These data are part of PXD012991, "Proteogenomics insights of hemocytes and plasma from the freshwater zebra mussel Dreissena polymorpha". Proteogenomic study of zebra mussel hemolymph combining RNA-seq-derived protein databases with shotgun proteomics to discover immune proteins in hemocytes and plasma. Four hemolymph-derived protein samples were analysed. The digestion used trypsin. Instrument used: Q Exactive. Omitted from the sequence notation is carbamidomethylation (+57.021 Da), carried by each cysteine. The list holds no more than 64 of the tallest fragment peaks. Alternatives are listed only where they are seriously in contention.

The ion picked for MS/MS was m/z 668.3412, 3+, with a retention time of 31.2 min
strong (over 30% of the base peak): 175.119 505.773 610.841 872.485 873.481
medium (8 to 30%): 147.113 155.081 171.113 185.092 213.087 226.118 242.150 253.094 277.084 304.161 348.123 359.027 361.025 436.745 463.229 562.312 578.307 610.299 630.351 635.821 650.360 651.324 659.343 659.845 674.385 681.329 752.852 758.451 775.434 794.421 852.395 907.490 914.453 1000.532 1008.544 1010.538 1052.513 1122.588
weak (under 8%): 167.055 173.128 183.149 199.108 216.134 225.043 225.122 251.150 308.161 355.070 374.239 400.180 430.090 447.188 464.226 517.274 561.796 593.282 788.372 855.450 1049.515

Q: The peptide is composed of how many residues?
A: Length: 19 residues.

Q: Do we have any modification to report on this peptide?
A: Yes. Modification(s): oxidation on M1.

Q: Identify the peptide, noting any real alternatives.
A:
1. M[+15.9949]EAVKTETPGAPTSNVQVK: 99%

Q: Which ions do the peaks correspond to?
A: 147.113 (y1+) | 374.239 (y3+) | 674.385 (y6+) | 775.434 (y7+) | 872.485 (y8+) | 436.745 (y8++) | 1000.532 (y10+) | 277.084 (b2+) | 348.123 (b3+) | 447.188 (b4+) | 855.450 (y8-NH3+) | 213.087 (b2-CH4SO+)

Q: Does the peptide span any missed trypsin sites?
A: 1 altogether: after K5.